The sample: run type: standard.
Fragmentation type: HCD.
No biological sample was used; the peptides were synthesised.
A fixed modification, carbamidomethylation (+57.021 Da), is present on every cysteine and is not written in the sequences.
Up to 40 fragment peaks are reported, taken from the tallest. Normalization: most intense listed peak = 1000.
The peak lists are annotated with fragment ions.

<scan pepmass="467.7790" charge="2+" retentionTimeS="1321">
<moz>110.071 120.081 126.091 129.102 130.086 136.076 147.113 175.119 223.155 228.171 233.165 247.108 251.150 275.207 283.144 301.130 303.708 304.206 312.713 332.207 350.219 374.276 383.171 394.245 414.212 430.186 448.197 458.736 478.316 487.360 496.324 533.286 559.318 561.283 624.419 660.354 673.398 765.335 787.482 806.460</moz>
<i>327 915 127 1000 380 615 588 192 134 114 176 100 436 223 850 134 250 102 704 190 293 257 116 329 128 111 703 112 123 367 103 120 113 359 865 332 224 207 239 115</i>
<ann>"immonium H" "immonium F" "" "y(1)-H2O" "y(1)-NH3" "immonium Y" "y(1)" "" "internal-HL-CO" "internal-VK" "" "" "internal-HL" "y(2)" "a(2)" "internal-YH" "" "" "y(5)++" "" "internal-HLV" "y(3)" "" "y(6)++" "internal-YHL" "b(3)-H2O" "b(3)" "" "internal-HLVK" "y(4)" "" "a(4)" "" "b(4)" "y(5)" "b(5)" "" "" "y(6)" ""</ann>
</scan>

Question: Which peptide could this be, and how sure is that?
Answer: FYHLVKK
Match confidence: very high
Alternatives: -

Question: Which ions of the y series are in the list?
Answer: y1, y2, y3, y4, y5 and y6.

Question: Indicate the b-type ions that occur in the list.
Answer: b3, b4 and b5.